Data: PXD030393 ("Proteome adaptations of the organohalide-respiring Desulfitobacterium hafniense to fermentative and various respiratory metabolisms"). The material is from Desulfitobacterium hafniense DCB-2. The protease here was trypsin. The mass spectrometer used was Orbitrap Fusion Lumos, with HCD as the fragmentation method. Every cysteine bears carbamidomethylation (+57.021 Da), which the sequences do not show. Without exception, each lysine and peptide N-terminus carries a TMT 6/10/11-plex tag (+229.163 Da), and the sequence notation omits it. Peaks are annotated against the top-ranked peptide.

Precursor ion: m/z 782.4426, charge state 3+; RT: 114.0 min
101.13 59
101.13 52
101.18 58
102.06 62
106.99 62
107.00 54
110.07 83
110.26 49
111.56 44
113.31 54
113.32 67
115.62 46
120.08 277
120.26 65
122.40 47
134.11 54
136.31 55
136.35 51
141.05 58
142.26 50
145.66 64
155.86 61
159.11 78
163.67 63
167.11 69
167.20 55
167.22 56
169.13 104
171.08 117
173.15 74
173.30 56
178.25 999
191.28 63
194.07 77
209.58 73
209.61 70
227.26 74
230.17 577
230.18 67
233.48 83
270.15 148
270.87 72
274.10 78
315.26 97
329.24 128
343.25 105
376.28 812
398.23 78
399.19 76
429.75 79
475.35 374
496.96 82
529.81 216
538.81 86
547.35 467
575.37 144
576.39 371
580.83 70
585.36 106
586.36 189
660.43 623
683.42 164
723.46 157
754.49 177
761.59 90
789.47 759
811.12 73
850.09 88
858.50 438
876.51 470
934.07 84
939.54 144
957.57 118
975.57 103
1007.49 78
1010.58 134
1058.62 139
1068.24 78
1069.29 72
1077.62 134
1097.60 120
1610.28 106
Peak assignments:
m/z 102.06: immonium E
m/z 120.08: immonium F
m/z 230.17: intact tag
m/z 274.10: int SAD
m/z 329.24: b1
m/z 376.28: y1
m/z 475.35: y2
m/z 547.35: b3
m/z 576.39: y3
m/z 660.43: b4
m/z 723.46: y4
m/z 789.47: b5
m/z 858.50: b6-H2O
m/z 876.51: b6
m/z 939.54: y6
m/z 957.57: b7-H2O
m/z 975.57: b7
m/z 1010.58: y7
m/z 1058.62: b8-H2O
m/z 1097.60: y8
Proposed peptide: VFALESVTATSADTFTVK (prob. 0.99)
Calculated mass: 2344.2932 Da
Share of listed intensity explained: 51%
Bond coverage: 13 of 17
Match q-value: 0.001
Protein: Putative cell wall binding repeat 2-containing protein (Dhaf_4483, B8FWI6)
Taxon: Desulfitobacterium hafniense
Peptide ends: one end was not made by the enzyme
Residues the ladder does not order: F2-A3, T8-T10, D13-T14